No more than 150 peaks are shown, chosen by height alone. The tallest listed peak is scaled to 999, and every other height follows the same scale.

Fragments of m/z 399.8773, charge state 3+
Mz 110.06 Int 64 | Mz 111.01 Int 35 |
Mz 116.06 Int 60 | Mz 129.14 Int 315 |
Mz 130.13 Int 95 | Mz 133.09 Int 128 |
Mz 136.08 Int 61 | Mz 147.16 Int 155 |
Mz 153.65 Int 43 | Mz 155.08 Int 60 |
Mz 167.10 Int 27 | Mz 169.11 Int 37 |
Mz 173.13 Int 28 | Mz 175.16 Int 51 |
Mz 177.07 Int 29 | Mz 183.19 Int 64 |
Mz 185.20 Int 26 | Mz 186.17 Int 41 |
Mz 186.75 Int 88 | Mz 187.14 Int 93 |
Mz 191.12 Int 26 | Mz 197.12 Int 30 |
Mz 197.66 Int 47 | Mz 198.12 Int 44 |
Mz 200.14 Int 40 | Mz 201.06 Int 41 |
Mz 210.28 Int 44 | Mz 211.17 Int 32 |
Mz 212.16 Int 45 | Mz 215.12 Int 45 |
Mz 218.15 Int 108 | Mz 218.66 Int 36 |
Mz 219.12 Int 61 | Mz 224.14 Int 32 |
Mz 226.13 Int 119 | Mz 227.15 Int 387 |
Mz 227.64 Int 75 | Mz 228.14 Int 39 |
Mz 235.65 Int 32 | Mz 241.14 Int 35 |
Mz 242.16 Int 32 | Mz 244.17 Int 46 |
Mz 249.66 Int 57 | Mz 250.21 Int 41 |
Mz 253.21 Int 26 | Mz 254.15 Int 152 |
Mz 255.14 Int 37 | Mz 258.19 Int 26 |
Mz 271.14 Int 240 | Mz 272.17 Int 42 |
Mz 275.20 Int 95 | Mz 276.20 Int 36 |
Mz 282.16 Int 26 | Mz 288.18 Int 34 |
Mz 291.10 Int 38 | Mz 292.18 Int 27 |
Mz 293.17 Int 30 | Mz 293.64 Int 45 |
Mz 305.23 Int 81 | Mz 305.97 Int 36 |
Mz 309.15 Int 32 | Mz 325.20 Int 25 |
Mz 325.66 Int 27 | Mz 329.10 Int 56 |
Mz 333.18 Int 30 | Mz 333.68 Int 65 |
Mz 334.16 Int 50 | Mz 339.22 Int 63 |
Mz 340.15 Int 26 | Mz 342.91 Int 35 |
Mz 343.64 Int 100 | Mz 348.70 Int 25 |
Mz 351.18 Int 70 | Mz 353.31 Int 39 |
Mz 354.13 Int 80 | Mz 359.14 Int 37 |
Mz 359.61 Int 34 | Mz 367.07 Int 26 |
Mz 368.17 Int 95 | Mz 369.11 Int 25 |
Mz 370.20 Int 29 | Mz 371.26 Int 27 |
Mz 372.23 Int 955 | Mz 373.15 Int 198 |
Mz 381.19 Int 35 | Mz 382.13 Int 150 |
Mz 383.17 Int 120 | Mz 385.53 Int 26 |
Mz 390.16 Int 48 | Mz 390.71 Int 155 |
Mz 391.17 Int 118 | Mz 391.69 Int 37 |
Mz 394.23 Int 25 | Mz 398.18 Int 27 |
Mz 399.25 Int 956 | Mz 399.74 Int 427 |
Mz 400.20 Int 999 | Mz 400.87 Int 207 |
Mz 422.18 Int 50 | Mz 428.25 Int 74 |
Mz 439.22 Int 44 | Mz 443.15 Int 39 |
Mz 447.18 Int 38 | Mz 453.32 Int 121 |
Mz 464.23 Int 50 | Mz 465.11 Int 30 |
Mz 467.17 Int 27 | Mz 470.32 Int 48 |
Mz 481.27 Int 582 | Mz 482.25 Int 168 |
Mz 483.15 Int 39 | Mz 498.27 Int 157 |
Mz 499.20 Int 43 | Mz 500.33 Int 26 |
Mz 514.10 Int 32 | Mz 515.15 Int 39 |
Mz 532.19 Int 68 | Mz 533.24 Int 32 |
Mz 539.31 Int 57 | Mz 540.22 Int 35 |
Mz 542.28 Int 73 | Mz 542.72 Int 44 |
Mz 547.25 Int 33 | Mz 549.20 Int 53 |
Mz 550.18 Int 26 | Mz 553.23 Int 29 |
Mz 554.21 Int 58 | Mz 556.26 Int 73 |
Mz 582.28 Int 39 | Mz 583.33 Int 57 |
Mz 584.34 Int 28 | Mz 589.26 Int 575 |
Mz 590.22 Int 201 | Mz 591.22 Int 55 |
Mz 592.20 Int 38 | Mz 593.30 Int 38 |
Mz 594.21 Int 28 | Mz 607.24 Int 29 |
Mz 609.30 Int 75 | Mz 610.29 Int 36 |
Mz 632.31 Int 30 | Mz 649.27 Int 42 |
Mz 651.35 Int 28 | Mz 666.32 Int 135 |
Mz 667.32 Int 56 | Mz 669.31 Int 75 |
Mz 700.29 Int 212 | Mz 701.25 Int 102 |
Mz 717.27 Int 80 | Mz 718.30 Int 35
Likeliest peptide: NRPLQGC(+57.02)PGAK
Match probability: 99%
Not ruled out: -
Chemical formula: C49H84N18O15S; Bond coverage: 9 of 10; Protein's organism: Mus musculus; Measured neutral mass: 1196.610 Da; Order not shown by the fragments: N1-R2
Peak labels: 147.16 y1 +K; 218.15 y2 +A; 275.20 y3 +G; 372.23 y4 +P; 186.75 y4²⁺; 589.26 y6 +GC(+57.02); 717.27 y7 +Q; 271.14 b2 +NR; 368.17 b3 +P; 481.27 b4 +L; 609.30 b5 +Q; 305.23 b5²⁺; 666.32 b6 +G; 129.14 y1-H2O; 700.29 y7-NH3; 254.15 b2-NH3; 453.32 a4 or b8-H2O²⁺; 369.11 b3+i; 373.15 y4+i; 482.25 b4+i; 590.22 y6+i; 610.29 b5+i; 667.32 b6+i; 701.25 y7-NH3+i; 718.30 y7+i

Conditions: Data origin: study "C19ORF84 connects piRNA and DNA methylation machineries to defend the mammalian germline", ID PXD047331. Species of origin: Mus musculus. Proteolytic enzyme: trypsin. Setup: Orbitrap Fusion Lumos, HCD. The fragment scans are low resolution (about ±0.5 m/z).